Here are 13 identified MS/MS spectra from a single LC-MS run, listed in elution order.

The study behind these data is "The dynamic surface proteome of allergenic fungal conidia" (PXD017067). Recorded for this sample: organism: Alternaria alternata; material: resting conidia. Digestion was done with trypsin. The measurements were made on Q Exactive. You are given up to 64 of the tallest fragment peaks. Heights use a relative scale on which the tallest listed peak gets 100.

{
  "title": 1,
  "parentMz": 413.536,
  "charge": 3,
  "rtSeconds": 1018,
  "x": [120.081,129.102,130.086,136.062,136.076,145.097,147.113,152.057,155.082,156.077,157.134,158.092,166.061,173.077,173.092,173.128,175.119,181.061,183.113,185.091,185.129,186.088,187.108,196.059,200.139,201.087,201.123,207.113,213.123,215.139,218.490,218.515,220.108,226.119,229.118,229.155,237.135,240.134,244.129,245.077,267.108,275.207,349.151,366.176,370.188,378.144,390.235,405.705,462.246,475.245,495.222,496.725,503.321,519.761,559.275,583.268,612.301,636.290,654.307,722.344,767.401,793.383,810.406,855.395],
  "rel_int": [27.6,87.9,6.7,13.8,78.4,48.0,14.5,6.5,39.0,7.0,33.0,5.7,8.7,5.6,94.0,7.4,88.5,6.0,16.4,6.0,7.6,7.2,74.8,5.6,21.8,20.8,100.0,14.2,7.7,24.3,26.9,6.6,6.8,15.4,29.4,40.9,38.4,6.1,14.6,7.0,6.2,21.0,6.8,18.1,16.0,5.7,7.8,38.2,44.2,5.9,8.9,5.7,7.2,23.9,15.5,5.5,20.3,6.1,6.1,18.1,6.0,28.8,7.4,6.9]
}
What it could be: {"AEDIAYNMRR": 0.99}
Theoretical neutral mass: 1237.5874 Da; Precursor neutral mass: 1237.586 Da; Cleavage: one end was not made by the enzyme
Peak identities: a2 (173.092), y1 (175.119), immonium Y (136.076), y7++ (462.246), y6++ (405.705), y6-NH3 (793.383), y8++ (519.761), b2 (201.087), y5-NH3 (722.344), y5++ (370.188), y4-NH3 (559.275), y6 (810.406), internal AYN (349.151), y1-NH3 (158.092)

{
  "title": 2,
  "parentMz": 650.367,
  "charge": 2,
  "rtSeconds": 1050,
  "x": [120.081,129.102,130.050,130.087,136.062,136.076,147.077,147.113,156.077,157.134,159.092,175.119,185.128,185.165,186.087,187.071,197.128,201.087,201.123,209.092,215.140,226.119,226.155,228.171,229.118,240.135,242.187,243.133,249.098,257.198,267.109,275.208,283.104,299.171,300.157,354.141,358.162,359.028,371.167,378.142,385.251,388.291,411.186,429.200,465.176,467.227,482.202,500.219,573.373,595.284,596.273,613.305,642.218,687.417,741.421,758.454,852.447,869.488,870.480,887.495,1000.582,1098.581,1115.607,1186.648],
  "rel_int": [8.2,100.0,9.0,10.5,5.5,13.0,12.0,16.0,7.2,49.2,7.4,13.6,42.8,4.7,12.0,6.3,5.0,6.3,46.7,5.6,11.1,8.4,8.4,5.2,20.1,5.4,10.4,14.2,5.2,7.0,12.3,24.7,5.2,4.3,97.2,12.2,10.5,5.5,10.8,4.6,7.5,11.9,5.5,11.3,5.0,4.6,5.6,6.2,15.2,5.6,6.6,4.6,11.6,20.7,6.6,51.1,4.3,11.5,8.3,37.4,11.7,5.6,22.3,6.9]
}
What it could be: {"LADLEANGQIKK": 0.99}
Theoretical neutral mass: 1298.7194 Da; Precursor neutral mass: 1298.719 Da; Cleavage: one end was not made by the enzyme
Peak identities: y1-H2O (129.102), b3 (300.157), y7 (758.454), a2 (157.134), internal DL-CO (201.123), b2 (185.128), y8 (887.495), y2 (275.208), y10 (1115.607), y6 (687.417), internal DL (229.118), y1 (147.113), y5 (573.373), internal LE (243.133), internal AN (186.087), y3 (388.291), y9 (1000.582), y8-H2O (869.488), internal ADLE (429.200), internal LE-CO (215.140), internal ANGQ (371.167), y1-NH3 (130.087), internal DLE (358.162), internal IK (242.187), y2-H2O (257.198), y11 (1186.648), y7-NH3 (741.421), internal EA (201.087), internal AD (187.071), y10-NH3 (1098.581), internal GQI (299.171)

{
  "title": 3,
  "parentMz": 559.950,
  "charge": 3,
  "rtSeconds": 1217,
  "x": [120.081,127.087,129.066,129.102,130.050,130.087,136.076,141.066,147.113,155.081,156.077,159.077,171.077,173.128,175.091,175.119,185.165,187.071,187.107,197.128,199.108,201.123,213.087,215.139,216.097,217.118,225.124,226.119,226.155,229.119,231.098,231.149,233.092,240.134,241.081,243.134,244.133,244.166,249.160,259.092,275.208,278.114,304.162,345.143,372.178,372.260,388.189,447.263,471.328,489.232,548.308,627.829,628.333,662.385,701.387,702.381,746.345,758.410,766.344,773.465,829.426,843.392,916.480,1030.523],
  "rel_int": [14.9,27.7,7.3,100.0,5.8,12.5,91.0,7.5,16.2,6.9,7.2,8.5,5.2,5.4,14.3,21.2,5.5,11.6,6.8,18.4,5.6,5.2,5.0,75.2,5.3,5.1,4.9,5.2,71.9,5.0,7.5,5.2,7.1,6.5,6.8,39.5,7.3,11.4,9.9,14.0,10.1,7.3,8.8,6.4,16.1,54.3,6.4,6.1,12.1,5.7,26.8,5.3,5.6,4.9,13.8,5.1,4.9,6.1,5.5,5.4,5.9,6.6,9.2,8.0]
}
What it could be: {"LEELYNSQDDVPKK": 0.99}
Theoretical neutral mass: 1676.8257 Da; Precursor neutral mass: 1676.828 Da; Cleavage: one end was not made by the enzyme
Peak identities: y1-H2O (129.102), immonium Y (136.076), a2 (215.139), y3 (372.260), b2 (243.134), y1 (147.113), b3 (372.178), y6 (701.387), y1-NH3 (130.087), y4 (471.328), y2 (275.208), y8 (916.480), y9 (1030.523), b2-H2O (225.124)

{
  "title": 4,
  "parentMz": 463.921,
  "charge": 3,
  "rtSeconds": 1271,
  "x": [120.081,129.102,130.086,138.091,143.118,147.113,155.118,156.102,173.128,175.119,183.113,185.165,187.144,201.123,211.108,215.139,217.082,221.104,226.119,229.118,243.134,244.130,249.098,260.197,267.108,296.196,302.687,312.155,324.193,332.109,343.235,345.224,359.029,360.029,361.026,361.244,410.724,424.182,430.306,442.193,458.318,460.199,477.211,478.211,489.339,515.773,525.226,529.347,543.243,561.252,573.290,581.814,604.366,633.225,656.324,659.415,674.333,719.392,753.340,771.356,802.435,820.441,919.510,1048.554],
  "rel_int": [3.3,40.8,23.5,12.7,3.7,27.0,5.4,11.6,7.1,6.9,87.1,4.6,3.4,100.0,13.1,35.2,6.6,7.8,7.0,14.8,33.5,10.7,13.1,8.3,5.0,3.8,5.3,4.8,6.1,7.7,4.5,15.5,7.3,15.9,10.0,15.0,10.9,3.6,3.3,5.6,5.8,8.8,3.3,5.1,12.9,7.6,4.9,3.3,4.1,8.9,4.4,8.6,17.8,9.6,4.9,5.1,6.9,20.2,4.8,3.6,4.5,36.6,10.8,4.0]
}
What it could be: {"EVIEVTDDKTLK": 0.99}
Theoretical neutral mass: 1388.7399 Da; Precursor neutral mass: 1388.741 Da; Cleavage: one end was not made by the enzyme
Peak identities: a2 (201.123), y1-H2O (129.102), y7 (820.441), internal TL (215.139), internal IE (243.134), y1 (147.113), y1-NH3 (130.086), y6 (719.392), y5 (604.366), y3 (361.244), b2 (229.118), b2-H2O (211.108), y4 (489.339), y7++ (410.724), y8 (919.510), internal DK (244.130), y2 (260.197), internal TDD (332.109), y9-H2O++ (515.773), internal TD (217.082), b3-H2O (324.193), y5++ (302.687), y7-H2O (802.435), y3-H2O (343.235), y9 (1048.554), internal TL-CO (187.144)

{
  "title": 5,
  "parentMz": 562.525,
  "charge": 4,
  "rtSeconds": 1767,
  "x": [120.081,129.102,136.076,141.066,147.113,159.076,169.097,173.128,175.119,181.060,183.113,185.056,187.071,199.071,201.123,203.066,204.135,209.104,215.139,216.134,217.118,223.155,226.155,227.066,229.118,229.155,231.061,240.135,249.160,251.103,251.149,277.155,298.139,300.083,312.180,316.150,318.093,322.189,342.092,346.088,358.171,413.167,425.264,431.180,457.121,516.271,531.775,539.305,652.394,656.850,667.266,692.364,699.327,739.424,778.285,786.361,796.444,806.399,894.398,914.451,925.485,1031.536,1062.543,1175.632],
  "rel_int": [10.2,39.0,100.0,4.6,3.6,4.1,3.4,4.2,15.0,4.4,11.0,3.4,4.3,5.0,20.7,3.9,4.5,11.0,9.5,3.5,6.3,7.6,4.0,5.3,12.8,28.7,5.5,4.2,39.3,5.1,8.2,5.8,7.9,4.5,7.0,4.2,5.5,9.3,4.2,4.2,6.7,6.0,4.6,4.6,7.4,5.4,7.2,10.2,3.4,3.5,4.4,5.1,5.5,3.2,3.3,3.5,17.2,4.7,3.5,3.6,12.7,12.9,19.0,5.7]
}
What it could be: {"YLEDDDIAHIHEGSLNIHR": 0.99}
Theoretical neutral mass: 2246.0716 Da; Precursor neutral mass: 2246.071 Da; Cleavage: one end was not made by the enzyme
Peak identities: immonium Y (136.076), a2 (249.160), internal SL (201.123), y9 (1062.543), y7 (796.444), y1 (175.119), internal DI (229.118), y8 (925.485), internal AH (209.104), internal SL-H2O (183.113), y4 (539.305), internal IAH (322.189), internal HI (251.149), internal HI-CO (223.155), y9++ (531.775), y2 (312.180), b2 (277.155), y10 (1175.632), internal DD (231.061), y12++ (692.364), y3 (425.264), internal EG (187.071), internal DDD (346.088), internal SL-CO (173.128), internal EG-CO (159.076), internal DD-CO (203.066), y11++ (656.850), y5 (652.394), y6 (739.424)

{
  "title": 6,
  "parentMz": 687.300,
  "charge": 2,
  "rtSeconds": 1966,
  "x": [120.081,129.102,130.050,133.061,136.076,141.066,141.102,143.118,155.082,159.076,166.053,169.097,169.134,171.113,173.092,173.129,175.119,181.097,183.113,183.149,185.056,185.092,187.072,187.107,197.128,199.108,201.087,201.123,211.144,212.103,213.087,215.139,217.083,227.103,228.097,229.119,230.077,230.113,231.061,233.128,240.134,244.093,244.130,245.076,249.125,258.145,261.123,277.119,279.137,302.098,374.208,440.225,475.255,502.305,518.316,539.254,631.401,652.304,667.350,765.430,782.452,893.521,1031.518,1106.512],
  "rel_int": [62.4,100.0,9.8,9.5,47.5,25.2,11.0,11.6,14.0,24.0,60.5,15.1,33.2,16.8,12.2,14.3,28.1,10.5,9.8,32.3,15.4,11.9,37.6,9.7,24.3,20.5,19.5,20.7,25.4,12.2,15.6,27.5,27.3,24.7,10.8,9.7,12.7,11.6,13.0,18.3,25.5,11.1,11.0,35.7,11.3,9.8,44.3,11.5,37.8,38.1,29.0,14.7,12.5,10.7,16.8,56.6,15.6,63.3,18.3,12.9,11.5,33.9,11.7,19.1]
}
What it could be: {"ADDEFEKPYLM(ox)": 0.99}
Theoretical neutral mass: 1372.5857 Da; Precursor neutral mass: 1372.585 Da; Cleavage: one end was not made by the enzyme
Peak identities: immonium F (120.081), y1 (166.053), y4 (539.254), immonium Y (136.076), b3 (302.098), y2 (279.137), b2 (187.072), internal PYL (374.208), y2-CH4SO (215.139), a2 (159.076), y5 (667.350), y4-CH4SO (475.255), internal KPYL (502.305)

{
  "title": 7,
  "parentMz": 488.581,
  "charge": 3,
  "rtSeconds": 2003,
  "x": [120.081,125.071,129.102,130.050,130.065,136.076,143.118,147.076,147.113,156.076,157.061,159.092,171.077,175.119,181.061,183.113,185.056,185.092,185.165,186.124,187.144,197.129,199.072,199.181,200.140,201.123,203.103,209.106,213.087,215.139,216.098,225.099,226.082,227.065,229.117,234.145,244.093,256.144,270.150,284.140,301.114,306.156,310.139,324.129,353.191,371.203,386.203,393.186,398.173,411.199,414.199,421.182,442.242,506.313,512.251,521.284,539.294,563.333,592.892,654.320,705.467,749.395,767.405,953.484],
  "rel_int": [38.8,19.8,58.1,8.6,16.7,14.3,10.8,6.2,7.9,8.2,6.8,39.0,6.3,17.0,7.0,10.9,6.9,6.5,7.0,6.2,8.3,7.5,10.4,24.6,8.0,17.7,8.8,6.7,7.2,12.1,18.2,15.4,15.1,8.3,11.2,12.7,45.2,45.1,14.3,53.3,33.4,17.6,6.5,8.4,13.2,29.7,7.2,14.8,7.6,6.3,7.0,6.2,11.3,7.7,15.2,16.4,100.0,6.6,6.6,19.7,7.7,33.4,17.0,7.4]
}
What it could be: {"NEGIPWIDPAHSK": 0.99}
Theoretical neutral mass: 1462.7205 Da; Precursor neutral mass: 1462.721 Da; Cleavage: one end was not made by the enzyme
Peak identities: y5 (539.294), y1-H2O (129.102), internal PW (284.140), b2 (244.093), internal PW-CO (256.144), immonium W (159.092), b3 (301.114), y7-H2O (749.395), y3 (371.203), y6 (654.320), a2 (216.098), internal ID-CO (201.123), internal PAH (306.156), y7 (767.405), y5-H2O (521.284), internal HS (225.099), internal PWID (512.251), b2-H2O (226.082), internal PAHS (393.186), y5++ (270.150), y3-H2O (353.191), y2 (234.145), y4 (442.242), internal ID (229.117), b2-NH3 (227.065), y1 (147.113), y8 (953.484), internal DP (213.087), a4 (386.203), b4 (414.199), internal DP-CO (185.092), internal DPAH (421.182)

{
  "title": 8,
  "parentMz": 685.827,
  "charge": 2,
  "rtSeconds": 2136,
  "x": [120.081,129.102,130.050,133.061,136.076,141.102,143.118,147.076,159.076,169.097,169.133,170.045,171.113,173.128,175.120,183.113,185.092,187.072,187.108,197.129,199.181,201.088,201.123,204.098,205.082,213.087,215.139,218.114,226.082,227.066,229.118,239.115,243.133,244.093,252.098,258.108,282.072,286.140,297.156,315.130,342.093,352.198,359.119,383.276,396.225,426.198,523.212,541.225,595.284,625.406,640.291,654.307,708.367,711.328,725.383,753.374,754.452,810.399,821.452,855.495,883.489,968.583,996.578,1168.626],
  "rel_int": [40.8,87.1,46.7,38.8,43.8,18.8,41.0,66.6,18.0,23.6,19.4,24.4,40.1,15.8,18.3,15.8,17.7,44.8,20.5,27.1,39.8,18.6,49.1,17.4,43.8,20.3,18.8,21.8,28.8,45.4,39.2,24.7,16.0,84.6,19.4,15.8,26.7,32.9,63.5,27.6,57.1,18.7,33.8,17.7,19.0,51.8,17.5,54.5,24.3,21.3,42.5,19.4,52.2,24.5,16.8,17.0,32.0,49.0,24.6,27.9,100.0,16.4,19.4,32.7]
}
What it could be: {"VPAQEDLGLDQDA": 0.90}
Theoretical neutral mass: 1369.6361 Da; Precursor neutral mass: 1369.639 Da; Cleavage: one end was not made by the enzyme
Peak identities: b8 (810.399), y2-H2O (187.072), y2 (205.082), b6 (640.291), y3-H2O (315.130), b2 (197.129), a2 (169.133), b4 (396.225), b7 (753.374), a7 (725.383)

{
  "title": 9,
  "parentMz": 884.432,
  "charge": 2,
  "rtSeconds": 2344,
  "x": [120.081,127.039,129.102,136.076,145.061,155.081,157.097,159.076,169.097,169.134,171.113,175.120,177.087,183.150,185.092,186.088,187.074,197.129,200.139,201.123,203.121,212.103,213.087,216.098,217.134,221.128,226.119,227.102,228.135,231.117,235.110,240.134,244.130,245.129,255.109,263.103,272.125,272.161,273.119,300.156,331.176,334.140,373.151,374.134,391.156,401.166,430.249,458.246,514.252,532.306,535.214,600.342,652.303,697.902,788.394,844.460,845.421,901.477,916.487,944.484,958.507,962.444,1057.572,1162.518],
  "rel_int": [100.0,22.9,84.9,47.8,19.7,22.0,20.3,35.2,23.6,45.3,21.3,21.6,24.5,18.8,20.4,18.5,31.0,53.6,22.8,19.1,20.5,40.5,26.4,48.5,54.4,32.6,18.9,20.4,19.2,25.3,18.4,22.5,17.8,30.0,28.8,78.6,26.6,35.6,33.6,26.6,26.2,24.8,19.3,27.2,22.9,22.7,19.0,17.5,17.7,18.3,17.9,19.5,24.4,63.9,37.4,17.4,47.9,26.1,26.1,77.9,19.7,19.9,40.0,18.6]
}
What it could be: {"VGGPFSKDGVIGSQFDAS": 0.90}
Theoretical neutral mass: 1766.8475 Da; Precursor neutral mass: 1766.849 Da; Cleavage: one end was not made by the enzyme
Peak identities: immonium F (120.081), a2 (129.102), b10 (944.484), b9 (845.421), internal GGP (212.103), b11 (1057.572), b8 (788.394), y2-H2O (159.076), internal GSQ (273.119), internal GSQ-H2O (255.109), internal DGV (272.125), a10 (916.487), internal FDA (334.140), y2 (177.087), b2 (157.097)

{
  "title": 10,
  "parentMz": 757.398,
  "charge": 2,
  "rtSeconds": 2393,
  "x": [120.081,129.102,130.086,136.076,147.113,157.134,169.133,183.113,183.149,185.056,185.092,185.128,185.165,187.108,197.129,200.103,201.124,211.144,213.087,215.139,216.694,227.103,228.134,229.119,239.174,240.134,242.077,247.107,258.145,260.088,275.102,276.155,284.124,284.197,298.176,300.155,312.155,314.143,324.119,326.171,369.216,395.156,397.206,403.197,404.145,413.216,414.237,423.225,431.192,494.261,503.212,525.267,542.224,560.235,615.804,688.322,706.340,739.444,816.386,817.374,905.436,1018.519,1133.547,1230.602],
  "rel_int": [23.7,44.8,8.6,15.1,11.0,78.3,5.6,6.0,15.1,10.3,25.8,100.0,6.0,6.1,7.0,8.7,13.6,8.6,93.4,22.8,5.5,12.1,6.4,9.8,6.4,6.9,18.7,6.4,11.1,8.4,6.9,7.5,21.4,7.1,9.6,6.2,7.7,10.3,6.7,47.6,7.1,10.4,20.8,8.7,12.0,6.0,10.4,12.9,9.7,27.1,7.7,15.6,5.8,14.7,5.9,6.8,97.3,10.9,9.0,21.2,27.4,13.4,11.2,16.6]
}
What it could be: {"AIVPDIAQPDAFEK": 0.99}
Theoretical neutral mass: 1512.7824 Da; Precursor neutral mass: 1512.781 Da; Cleavage: one end was not made by the enzyme
Peak identities: b2 (185.128), y6 (706.340), internal PD (213.087), a2 (157.134), internal PDI (326.171), y1-H2O (129.102), y8 (905.436), y4 (494.261), internal PD-CO (185.092), immonium F (120.081), internal PDA (284.124), y7-NH3 (817.374), internal PDIA (397.206), y11 (1230.602), internal PDIAQ (525.267), internal PDAFE (560.235), internal DI-CO (201.124), y9 (1018.519), y3 (423.225), y10 (1133.547), y2-H2O (258.145), y1 (147.113), internal DI (229.119), internal PDAF (431.192), y7-H2O (816.386), internal AQ (200.103), y1-NH3 (130.086), internal VPD (312.155), y2 (276.155), b3 (284.197), internal VP (197.129), internal DIA (300.155), y11++ (615.804), internal VP-CO (169.133)

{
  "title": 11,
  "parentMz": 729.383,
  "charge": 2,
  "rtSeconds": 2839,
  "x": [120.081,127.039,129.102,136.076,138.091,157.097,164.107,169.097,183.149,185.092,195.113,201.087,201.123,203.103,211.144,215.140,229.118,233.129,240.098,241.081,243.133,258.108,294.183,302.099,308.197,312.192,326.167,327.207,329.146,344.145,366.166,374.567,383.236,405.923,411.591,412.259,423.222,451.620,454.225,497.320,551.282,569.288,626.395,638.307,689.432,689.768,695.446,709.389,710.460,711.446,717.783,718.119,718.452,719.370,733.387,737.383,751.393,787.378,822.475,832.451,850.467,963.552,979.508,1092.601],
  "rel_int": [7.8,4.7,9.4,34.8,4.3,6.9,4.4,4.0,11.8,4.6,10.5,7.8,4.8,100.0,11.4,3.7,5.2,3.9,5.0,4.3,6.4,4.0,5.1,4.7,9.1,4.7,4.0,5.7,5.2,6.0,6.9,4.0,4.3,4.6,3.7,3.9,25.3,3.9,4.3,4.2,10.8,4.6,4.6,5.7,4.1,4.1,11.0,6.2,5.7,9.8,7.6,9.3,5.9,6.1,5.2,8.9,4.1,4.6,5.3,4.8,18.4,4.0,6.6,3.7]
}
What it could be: {"LPPLDQSVIEYPS": 0.99}
Theoretical neutral mass: 1456.7450 Da; Precursor neutral mass: 1456.751 Da; Cleavage: one end was not made by the enzyme
Peak identities: y2 (203.103), immonium Y (136.076), internal PPLD (423.222), b8 (850.467), a2 (183.149), b2 (211.144), internal PPLDQ (551.282), internal PP (195.113), b3 (308.197), y3 (366.166), internal IE (243.133), a8 (822.475), b7-H2O (733.387), internal LD (229.118), b8-H2O (832.451), internal LD-CO (201.123), y2-H2O (185.092), b7 (751.393), b9 (963.552), internal IE-CO (215.140), b10 (1092.601)

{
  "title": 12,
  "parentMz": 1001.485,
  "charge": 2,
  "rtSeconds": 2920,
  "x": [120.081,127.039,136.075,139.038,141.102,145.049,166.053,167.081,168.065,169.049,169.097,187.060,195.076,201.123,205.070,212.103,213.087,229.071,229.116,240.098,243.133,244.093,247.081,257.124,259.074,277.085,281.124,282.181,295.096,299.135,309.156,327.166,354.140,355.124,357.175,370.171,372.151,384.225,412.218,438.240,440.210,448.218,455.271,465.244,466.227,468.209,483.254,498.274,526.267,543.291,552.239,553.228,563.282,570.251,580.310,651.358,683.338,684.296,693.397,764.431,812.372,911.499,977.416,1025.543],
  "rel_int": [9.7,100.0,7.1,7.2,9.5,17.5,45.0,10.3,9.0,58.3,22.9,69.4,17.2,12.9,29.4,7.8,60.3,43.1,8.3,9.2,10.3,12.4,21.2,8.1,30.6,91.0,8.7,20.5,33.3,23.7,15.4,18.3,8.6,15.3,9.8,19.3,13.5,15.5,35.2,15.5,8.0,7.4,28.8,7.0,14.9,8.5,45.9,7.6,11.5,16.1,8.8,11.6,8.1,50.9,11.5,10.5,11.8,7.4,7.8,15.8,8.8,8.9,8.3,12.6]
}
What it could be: {"APSNLPAIFNPTQQDIEM(ox)": 0.99}
Theoretical neutral mass: 2000.9513 Da; Precursor neutral mass: 2000.955 Da; Cleavage: one end was not made by the enzyme
Peak identities: y2-H2O (277.085), internal PTQQD (570.251), b5 (483.254), y1 (166.053), internal PSNL (412.218), y2 (295.096), internal PSN (299.135), b2 (169.097), internal LPA (282.181), b4 (370.171), internal PTQ (327.166), internal PAIFN (543.291), b8 (764.431), internal PTQ-H2O (309.156), b5-NH3 (466.227), internal QQD (372.151), b10 (1025.543), internal PTQQDI (683.338), b6 (580.310), internal QDI (357.175), immonium F (120.081), a2 (141.102), b9 (911.499), internal PSN-H2O (281.124), y8 (977.416), b6-NH3 (563.282), b5-H2O (465.244)

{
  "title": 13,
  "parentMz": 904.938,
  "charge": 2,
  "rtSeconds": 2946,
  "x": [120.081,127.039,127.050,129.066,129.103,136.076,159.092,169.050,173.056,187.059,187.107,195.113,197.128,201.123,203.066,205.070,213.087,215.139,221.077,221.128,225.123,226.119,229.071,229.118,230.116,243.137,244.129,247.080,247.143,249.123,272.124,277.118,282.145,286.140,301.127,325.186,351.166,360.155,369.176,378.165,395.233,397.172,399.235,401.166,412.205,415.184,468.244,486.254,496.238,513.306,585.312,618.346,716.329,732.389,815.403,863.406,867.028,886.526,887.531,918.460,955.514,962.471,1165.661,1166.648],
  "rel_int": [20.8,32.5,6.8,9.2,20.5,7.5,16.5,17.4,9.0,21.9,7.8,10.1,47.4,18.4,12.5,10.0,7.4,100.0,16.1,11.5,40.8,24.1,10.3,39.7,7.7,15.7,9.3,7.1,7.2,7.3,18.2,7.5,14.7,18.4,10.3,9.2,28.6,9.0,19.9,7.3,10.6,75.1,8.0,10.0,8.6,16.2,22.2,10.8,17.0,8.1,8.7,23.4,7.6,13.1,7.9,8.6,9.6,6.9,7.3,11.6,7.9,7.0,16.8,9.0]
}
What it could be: {"EIGDVFTEWNKGVLDS": 0.90}
Theoretical neutral mass: 1807.8628 Da; Precursor neutral mass: 1807.861 Da; Cleavage: one end was not made by the enzyme
Peak identities: a2 (215.139), b4-H2O (397.172), b2-H2O (225.123), y6 (618.346), immonium F (120.081), internal IGD (286.140), internal GDV (272.124), b5-H2O (496.238), immonium W (159.092), b4 (415.184), y2 (221.077), b2 (243.137), b3-H2O (282.145), y7 (732.389), y2-H2O (203.066), y8 (918.460), internal FTE-H2O (360.155), internal NKGV (399.235), internal FTE (378.165)